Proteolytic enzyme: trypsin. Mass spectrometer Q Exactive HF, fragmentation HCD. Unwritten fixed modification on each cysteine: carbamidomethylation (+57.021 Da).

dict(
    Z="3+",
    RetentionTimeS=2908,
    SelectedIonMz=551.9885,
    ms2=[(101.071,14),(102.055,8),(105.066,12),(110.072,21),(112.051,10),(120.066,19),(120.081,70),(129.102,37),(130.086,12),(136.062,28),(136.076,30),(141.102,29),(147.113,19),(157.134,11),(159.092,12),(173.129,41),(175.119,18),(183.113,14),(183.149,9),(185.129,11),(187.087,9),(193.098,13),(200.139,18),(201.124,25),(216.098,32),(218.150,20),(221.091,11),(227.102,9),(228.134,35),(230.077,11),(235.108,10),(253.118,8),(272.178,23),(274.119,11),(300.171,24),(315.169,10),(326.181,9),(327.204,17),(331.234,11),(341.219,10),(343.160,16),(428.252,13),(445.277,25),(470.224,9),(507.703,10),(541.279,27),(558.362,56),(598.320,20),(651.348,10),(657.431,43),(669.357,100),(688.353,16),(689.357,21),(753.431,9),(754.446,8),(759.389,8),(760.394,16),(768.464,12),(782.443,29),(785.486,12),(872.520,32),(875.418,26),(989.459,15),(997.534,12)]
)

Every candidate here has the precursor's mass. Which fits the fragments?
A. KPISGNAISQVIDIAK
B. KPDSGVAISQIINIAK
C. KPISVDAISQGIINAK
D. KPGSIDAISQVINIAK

(D)

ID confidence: almost certain, 99%
Fragment ions: 147.113 -> y1 +K; 218.150 -> y2 +A; 331.234 -> y3 +I; 445.277 -> y4 +N; 558.362 -> y5 +I; 657.431 -> y6 +V; 785.486 -> y7 +Q; 872.520 -> y8 +S; 598.320 -> b6; 669.357 -> b7 +A; 782.443 -> b8 +I; 997.534 -> b10 +SQ; 129.102 -> y1-H2O; 130.086 -> y1-NH3; 200.139 -> y2-H2O; 201.124 -> y2-NH3; 428.252 -> y4-NH3; 768.464 -> y7-NH3; 105.066 -> b2-NH3++; 651.348 -> b7-H2O; 326.181 -> b7-H2O++; 754.446 -> a8; 315.169 -> int(SQV); 327.204 -> int(VIN); 341.219 -> int(QVI); 470.224 -> int(PGSID); 101.071 -> Q immonium